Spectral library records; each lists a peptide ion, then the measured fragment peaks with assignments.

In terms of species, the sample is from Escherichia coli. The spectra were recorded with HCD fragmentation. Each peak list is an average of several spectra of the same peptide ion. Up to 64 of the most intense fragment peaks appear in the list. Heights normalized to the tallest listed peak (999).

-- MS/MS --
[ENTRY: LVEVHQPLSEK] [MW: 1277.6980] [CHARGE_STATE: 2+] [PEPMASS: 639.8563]
| peak_mz | Relative intensity | assignment |
| :--- | :--- | :--- |
| 185.165 | 999 | a2 |
| 573.326 | 829 | y5 |
| 175.119 | 772 |  |
| 110.071 | 754 | imm. H |
| 213.160 | 632 | b2 |
| 288.203 | 563 |  |
| 147.113 | 428 | y1 |
| 129.102 | 419 | y1-H2O |
| 511.293 | 374 |  |
| 266.125 | 333 | HQ internal |
| 1012.517 | 326 |  |
| 363.188 | 285 | y3 |
| 838.446 | 265 | y7 |
| 130.087 | 264 | y1-NH3 |
| 157.134 | 264 |  |
| 342.203 | 252 | b3 |
| 925.485 | 233 |  |
| 202.082 | 217 |  |
| 684.361 | 215 | y6-NH3 |
| 156.077 | 214 |  |
| 143.118 | 194 |  |
| 767.420 | 179 |  |
| 494.237 | 177 | EVHQ internal |
| 366.177 | 170 | EVH internal |
| 228.134 | 170 |  |
| 419.727 | 170 | y7 2+ |
| 201.124 | 161 | LS internal |
| 185.128 | 155 |  |
| 136.076 | 153 |  |
| 581.354 | 153 |  |
| 102.055 | 153 | imm. E |
| 258.145 | 152 | y2-H2O |
| 1109.578 | 149 |  |
| 158.092 | 145 |  |
| 555.301 | 140 |  |
| 365.193 | 139 | VHQ internal |
| 683.372 | 136 | y6-H2O |
| 120.081 | 135 |  |
| 157.098 | 132 |  |
| 506.763 | 125 |  |
| 226.119 | 112 | QP internal |
| 706.390 | 112 | b6 |
| 622.326 | 107 |  |
| 171.077 | 104 |  |
| 237.135 | 103 | VH internal |
| 299.172 | 102 |  |
| 101.071 | 102 | imm. Q |
| 185.092 | 101 |  |
| 427.221 | 101 | PLSE internal |
| 155.093 | 100 |  |
| 1066.560 | 99 | y9 |
| 630.812 | 98 |  |
| 244.093 | 97 |  |
| 276.156 | 97 | y2 |
| 736.323 | 96 |  |
| 143.082 | 95 |  |
| 383.201 | 94 |  |
| 228.098 | 94 |  |
| 735.322 | 93 |  |
| 578.331 | 92 | b5 |
| 187.072 | 92 |  |
| 112.087 | 90 |  |
| 169.098 | 86 |  |
| 183.150 | 85 |  |
P(correct): 99%